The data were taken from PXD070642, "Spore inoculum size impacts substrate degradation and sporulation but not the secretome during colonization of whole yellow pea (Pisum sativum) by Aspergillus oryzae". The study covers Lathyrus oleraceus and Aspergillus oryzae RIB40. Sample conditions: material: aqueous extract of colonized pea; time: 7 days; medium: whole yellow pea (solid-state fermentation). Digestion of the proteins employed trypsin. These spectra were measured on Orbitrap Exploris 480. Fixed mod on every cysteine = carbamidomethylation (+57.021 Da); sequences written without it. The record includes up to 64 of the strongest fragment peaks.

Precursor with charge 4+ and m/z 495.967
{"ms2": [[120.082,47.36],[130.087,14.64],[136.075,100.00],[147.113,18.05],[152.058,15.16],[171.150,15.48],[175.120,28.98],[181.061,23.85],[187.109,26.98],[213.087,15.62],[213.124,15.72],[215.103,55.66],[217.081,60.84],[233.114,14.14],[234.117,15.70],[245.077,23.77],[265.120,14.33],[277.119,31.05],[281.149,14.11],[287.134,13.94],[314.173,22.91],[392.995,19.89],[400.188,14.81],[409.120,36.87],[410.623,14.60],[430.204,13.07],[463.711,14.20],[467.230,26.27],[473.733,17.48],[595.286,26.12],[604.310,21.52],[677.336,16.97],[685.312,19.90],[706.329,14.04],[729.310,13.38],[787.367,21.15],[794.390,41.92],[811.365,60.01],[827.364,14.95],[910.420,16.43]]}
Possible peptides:
- DEYGFAHNHVSEGAYER: 0.99
Chemical formula: C86H117N25O30
Intensity explained: 50%
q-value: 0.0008
From protein: Probable beta-glucosidase A (bglA, Q2UUD6)
Protein positions: 362-378
Annotation:
120.082 → immonium F
136.075 → immonium Y
175.120 → y1
187.109 → int(VS)
217.081 → a2
234.117 → y3^2
245.077 → b2
287.134 → y2-NH3
467.230 → y3
595.286 → y5
685.312 → y12^2
706.329 → y6-H2O
787.367 → y14^2
811.365 → y7
910.420 → y8